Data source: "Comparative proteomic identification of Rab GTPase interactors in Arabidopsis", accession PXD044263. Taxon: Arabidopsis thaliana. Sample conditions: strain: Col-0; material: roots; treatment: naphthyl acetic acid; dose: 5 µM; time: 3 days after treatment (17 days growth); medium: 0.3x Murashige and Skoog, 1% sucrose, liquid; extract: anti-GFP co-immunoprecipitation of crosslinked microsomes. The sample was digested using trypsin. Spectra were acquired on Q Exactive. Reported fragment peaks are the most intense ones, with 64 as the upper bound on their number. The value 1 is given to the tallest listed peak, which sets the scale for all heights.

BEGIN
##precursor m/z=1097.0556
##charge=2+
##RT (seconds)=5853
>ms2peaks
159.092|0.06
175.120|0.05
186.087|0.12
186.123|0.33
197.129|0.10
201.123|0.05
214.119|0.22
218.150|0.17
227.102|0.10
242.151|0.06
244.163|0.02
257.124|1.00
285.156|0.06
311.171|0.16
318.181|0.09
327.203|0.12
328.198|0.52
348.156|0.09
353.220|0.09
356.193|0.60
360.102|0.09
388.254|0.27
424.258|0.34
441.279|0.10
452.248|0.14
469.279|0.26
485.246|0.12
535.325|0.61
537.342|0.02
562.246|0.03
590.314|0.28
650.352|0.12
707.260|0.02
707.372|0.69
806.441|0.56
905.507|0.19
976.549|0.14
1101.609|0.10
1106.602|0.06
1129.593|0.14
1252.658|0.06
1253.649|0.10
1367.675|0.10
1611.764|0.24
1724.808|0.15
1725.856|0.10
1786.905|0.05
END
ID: AANVLLDEDFEAVVGDFGLAK (near certain, 99%)
Modified residues: none
Chemical formula: C99H153N23O33
Share of listed intensity explained: 77%
Backbone bonds with an ion: 14 of 20
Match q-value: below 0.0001
Measured neutral mass: 2192.097 Da
Residues whose order the peaks leave open: A1-N3, D7-E8, F10-E11, G18-L19, A20-K21
Explained peaks:
218.150  y(2)
388.254  y(4)
535.325  y(5)
650.352  y(6)
707.372  y(7)
806.441  y(8)
905.507  y(9)
976.549  y(10)
1252.658  y(12)
1367.675  y(13)
1611.764  y(15)
257.124  b(3)
356.193  b(4)
469.279  b(5)
201.123  y(2)-NH3
452.248  b(5)-NH3
328.198  a(4)
441.279  a(5)
186.087  internal AN
186.123  internal NV-CO
214.119  internal NV
242.151  internal GLA
285.156  internal ANV
318.181  internal FGL
327.203  internal NVL
348.156  internal FEA
360.102  internal DED